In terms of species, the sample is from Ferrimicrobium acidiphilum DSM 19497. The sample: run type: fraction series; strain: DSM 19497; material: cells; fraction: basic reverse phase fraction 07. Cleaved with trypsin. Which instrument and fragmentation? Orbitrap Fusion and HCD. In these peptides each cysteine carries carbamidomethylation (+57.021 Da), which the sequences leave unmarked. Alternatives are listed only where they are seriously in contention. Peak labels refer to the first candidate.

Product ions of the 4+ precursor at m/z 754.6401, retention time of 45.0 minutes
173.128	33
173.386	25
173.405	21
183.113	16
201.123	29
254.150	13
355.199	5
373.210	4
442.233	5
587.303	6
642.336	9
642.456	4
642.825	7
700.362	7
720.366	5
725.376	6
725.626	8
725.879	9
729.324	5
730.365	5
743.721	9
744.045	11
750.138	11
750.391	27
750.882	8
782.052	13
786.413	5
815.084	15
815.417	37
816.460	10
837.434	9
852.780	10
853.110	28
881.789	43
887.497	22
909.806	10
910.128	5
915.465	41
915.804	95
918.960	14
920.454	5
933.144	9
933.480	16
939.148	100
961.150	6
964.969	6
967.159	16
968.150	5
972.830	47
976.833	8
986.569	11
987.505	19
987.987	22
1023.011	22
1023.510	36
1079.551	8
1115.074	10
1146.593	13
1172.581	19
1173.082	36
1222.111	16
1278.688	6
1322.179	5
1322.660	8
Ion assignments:
y7 816.460
y8 +A 887.497
y9 +V 986.569
y10 +C 1146.593
y11²⁺ +H 642.336
y15²⁺ 837.434
y16²⁺ +Y 918.960
y17²⁺ +H 987.505
y18²⁺ +A 1023.011
y19²⁺ +I 1079.551
y20²⁺ +A 1115.074
y20³⁺ 743.721
y21²⁺ +D 1172.581
y21³⁺ 782.052
y22²⁺ +V 1222.111
y22³⁺ 815.084
y23³⁺ +L 852.780
y24²⁺ +S 1322.179
y24³⁺ 881.789
y25³⁺ +T 915.465
y26³⁺ +A 939.148
y27³⁺ +T 972.830
b2 +VT 201.123
b4 +AT 373.210
b26³⁺ 910.128
b2-H2O 183.113
b3-H2O 254.150
b4-H2O 355.199
b5-H2O 442.233
a2 173.128
prec-H2O⁴⁺ 750.138
prec-NH3⁴⁺ 750.391
y22³⁺ isotope 815.417
y23³⁺ isotope 853.110
y25³⁺ isotope 915.804
y18²⁺ isotope 1023.510
y21²⁺ isotope 1173.082
Top candidate: VTATSLVDAIAHYYGGLHCVASAQELLR
Match confidence: secure, 99%
PTMs: only the fixed ones
Calculated monoisotopic mass: 3014.5284 Da
Precursor mass error: +1.0 ppm
Share of listed intensity explained: 77%
Bond coverage: 19 of 27
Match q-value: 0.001
Protein match: ADP-dependent (S)-NAD(P)H-hydrate dehydratase (nnr, A0A0D8FWW0)
Position in protein: 439-466
Taxon: Ferrimicrobium acidiphilum
Precursor neutral mass: 3014.531 Da
Order not shown by the fragments: Y14-L17, S22-L26, L27-R28